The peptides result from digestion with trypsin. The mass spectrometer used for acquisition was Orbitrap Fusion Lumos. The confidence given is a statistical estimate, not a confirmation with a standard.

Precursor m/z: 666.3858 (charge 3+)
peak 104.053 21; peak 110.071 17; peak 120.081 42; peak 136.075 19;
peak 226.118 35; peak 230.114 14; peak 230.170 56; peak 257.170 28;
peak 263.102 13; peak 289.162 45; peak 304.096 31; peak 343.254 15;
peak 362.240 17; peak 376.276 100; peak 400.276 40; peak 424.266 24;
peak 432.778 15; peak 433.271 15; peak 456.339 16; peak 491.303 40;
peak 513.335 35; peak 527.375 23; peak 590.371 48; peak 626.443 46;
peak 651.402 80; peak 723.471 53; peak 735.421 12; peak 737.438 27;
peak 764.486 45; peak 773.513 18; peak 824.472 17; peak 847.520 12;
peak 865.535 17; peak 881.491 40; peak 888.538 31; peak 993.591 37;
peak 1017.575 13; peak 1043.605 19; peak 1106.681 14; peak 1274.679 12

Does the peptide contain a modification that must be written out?
Yes, this peptide carries a TMT 6/10/11-plex tag on the N-terminus and a TMT 6/10/11-plex tag on K13.

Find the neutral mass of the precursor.
The neutral mass is 1996.136 Da, from (m/z − 1.00728) × 3.

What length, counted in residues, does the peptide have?
It contains 13 residues.

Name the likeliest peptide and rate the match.
1. [TMT6plex]-LIAVFDEQEPLHK[TMT6plex] (99%)

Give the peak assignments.
110.071: Imm-H, 120.081: Imm-F, 230.170: intact tag, 257.170: y2++, 343.254: b1, 362.240: y4++, 376.276: y1, 456.339: b2, 513.335: y2, 527.375: b3, 626.443: b4, 723.471: y4, 773.513: b5, 888.538: b6, 1017.575: b7, 1274.679: b9

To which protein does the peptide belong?
PDZ domain-containing protein (PARD3B, A0ABI7ZEG3), residues 75 to 87.

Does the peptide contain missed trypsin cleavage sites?
No site was missed.

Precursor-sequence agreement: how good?
From the calculated m/z, 666.3872, an error of -2.2 ppm follows.